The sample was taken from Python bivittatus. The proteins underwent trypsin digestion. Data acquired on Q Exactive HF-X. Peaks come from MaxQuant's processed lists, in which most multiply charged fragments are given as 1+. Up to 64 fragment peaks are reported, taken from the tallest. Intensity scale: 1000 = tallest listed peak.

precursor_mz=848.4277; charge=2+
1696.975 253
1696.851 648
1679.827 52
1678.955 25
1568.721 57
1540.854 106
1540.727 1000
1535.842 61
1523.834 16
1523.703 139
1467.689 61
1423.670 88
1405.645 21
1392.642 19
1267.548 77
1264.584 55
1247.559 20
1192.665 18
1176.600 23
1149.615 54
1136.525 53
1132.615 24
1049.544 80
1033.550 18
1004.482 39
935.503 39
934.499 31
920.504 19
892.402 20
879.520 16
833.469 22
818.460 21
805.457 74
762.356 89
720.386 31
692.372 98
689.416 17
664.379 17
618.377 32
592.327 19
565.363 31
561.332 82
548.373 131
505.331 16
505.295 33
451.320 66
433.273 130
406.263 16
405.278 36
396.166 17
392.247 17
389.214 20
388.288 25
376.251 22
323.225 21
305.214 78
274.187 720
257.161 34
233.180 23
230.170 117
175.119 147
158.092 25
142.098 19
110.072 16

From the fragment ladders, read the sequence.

The precursor has m/z 848.4277 and charge 2+, which gives a neutral mass of 1694.841 Da.

Stepping through the y ions from the C-terminus, beginning from water plus a proton (19.018):
y1 175.119: +156.101 = R
y2 274.187: +99.068 = V
y3 389.214: +115.027 = D
y ion 762.356: +373.142 = an unread stretch
y ion 1004.482: +242.126 = possibly E + L/I (order not shown)
Step from the final y ion to the whole peptide (MH+): 691.37 = an unread stretch

The b ions, taken from the N-terminus, build up from a proton (1.007):
b1 433.273: +432.266 = Q with the terminal +304.21
b2 561.332: +128.059 = Q
b3 692.372: +131.040 = M
b4 805.457: +113.085 = L/I
b5 934.499: +129.042 = E
b7 1176.600: +242.101 = possibly N + Q (order not shown)

The complement of y 389.214 lies 131.04 from b 1176.600: M

Putting the steps together: (+304.21)-QQMLE<242.101>MDVR. This is not a full sequence. Mass does not tell L from I, so L stands for either.

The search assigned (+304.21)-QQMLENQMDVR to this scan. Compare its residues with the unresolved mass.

NQ weighs 242.102, for the gap of 242.101.
Calculated mass 1694.840 Da; observed 1694.841 Da.

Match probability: 99%
What each peak is: y1-NH3 (158.092), y1 (175.119), y2-NH3 (257.161), y2 (274.187), whole tag (305.214), y3 (389.214), a1 (405.278), b1 (433.273), b2 (561.332), a3 (664.379), b3 (692.372), y6 (762.356), b4 (805.457), b5 (934.499), y8 (1004.482), b7 (1176.600), b9-NH3 (1405.645)